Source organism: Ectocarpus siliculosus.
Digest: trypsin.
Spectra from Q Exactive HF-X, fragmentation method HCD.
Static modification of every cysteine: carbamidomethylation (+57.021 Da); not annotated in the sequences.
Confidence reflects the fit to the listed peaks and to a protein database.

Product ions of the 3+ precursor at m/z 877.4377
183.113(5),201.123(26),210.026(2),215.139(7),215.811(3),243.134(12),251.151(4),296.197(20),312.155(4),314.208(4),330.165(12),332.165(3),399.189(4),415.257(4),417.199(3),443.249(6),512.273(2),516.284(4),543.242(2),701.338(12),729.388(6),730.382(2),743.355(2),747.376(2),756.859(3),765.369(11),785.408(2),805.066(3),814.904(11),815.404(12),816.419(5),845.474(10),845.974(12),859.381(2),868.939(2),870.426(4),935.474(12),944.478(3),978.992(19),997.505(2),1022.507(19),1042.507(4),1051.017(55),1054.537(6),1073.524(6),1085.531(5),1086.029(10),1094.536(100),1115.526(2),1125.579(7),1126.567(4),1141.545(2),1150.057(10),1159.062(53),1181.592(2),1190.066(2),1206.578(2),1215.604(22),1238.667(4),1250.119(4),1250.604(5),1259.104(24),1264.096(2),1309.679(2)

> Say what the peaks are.
729.39 is y6, 816.42 is y7, 944.48 is y8, 1073.52 is y9, 701.34 is y12^2, 765.37 is y13^2, 814.90 is y14^2, 935.47 is y16^2, 978.99 is y17^2, 1022.51 is y18^2, 1051.02 is y19^2, 1094.54 is y20^2, 1159.06 is y21^2, 1215.60 is y22^2, 1259.10 is y23^2, 201.12 is b2, 314.21 is b3, 443.25 is b4, 756.86 is y13-17^2, 870.43 is y15-17^2, 1042.51 is y19-17^2, 1085.53 is y20-18^2, 1086.03 is y20-17^2, 1150.06 is y21-18^2, 1250.12 is y23-18^2, 1250.60 is y23-17^2, 183.11 is b2-18, 296.20 is b3-18, 512.27 is b5-18, 743.36 is b8-18, 415.26 is a4, 215.14 is internal LE-28, 243.13 is internal LE, 312.16 is internal SLE-18, 330.17 is internal SLE, 417.20 is internal SLES, 815.40 is y14^2 isotope

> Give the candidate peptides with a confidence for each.
ISLESGSSIQVQGRDEQSPSQLER
ID confidence: almost certain

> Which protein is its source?
K Homology domain-containing protein (Esi_0037_0044, D8LLL1), residues 596 to 619.

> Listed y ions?
y6, y7, y8, y9, y12, y13, y14, y16, y17, y18, y19, y20, y21, y22 and y23.